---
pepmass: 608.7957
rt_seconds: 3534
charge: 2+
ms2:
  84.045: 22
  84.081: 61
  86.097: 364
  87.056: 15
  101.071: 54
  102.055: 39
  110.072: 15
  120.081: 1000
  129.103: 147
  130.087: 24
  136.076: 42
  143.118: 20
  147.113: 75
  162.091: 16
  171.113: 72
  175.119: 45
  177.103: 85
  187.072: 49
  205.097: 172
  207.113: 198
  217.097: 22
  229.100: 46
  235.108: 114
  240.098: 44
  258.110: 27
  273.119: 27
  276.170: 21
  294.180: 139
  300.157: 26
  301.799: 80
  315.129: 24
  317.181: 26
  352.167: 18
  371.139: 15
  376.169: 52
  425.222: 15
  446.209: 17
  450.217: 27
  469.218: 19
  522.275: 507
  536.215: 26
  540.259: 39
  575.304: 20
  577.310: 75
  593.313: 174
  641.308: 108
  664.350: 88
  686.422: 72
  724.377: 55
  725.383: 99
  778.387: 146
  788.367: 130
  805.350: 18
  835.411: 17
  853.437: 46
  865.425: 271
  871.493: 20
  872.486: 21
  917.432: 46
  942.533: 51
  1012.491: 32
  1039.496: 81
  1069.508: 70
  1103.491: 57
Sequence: FGFSNAAPMFK
Posterior probability: 99%
Modified residues: none
Formula: C58H81N13O14S
Error: +1.8 ppm
Bonds covered: 10 of 10
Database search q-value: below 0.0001
Taxon: Sordaria macrospora
Measured neutral mass: 1215.577 Da
Order taken from the database: none
Interpreted peaks: 84.081 (Imm-K-NH3); 87.056 (Imm-N); 120.081 (Imm-F); 129.103 (y_1-H2O); 130.087 (y_1-NH3); 147.113 (y_1); 177.103 (a_2); 205.097 (b_2); 207.113 (FS-CO internal); 217.097 (FS-H2O internal); 229.100 (PM internal); 235.108 (FS internal); 273.119 (SNA internal); 276.170 (y_2-H2O); 294.180 (y_2); 352.167 (b_3); 376.169 (PMF internal); 425.222 (y_3); 522.275 (y_4); 536.215 (b_5-NH3); 593.313 (y_5); 664.350 (y_6); 778.387 (y_7); 865.425 (y_8); 1012.491 (y_9); 1069.508 (y_10)

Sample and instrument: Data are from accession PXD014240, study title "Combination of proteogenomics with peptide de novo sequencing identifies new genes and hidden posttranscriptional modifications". The sample was taken from Sordaria macrospora. The sample: strain: R19027 (wild type); genotype: wild type; genome: PRJNA391581; material: mycelium; time: 7 days; medium: BMM liquid medium; method: trypsin digestion, pH 8. Cleavage enzyme: trypsin.